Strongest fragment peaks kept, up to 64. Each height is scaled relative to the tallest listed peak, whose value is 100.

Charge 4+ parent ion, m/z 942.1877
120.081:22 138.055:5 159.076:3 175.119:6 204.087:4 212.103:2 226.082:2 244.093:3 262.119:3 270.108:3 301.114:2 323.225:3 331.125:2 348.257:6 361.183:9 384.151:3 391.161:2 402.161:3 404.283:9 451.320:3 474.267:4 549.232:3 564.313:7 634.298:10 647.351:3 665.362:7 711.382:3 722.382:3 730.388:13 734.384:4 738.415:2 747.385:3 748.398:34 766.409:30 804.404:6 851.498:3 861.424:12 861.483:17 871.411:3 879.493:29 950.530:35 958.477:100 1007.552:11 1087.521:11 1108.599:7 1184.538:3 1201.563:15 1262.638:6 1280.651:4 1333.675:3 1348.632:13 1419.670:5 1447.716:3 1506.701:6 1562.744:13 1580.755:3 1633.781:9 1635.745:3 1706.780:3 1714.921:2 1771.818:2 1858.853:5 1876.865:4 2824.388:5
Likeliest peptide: [TMTpro]-VC[Carbamidomethyl]TTLAGTGDANDASSSFAESAFNEPGGLC[Carbamidomethyl]IGER, probability 0.99
Modified residues: a TMTpro tag on the N-terminus, carbamidomethylation on C2 and carbamidomethylation on C30
Theoretical neutral mass: 3764.7219 Da
Precursor error: -0.0 ppm
Intensity explained: 87%
Bond coverage: 25 of 33
From protein: NHL repeat containing 2 (Nhlrc2, A0ABK0M4I3)
Protein's organism: Rattus norvegicus
Marked peaks:
| m/z | ion |
|---|---|
| 958.477 | y9 |
| 950.530 | b6 |
| 748.398 | b4-H2O |
| 766.409 | b4 |
| 879.493 | b5 |
| 120.081 | imm F |
| 861.483 | b5-H2O |
| 1201.563 | y11 |
| 1348.632 | y12 |
| 1562.744 | b13-H2O |
| 861.424 | y8 |
| 1087.521 | y10 |
| 1007.552 | b7 |
| 634.298 | y5 |
| 1633.781 | b14-H2O |
| 361.183 | y3 |
| 404.283 | b1 |
| 1108.599 | b8 |
| 665.362 | b3 |
| 564.313 | b2 |
| 1506.701 | y14 |
| 804.404 | y7 |
| 175.119 | y1 |
| 1262.638 | b10-H2O |
| 1419.670 | y13 |
| 474.267 | y4 |
| 1280.651 | b10 |
| 1333.675 | b11-H2O |
| 159.076 | internal GT |
| 244.093 | internal NE |
| 262.119 | internal FN |
| 851.498 | a5 |
| 1635.745 | y15 |
| 1447.716 | b12-H2O |
| 1580.755 | b13 |
| 647.351 | b3-H2O |
| 747.385 | y6 |
| 1706.780 | y16 |
| 1184.538 | y11-NH3 |
| 738.415 | a4 |
| 212.103 | internal PGG |
| 226.082 | internal NE-H2O |
| 331.125 | internal GTGD |
| 391.161 | internal FNE |
| 301.114 | internal DAN |

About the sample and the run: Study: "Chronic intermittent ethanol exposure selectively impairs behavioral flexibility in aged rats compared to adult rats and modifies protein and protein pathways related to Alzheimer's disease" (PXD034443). The analysed material came from Rattus norvegicus. Proteins were cut into peptides with trypsin. Instrument | Q Exactive HF.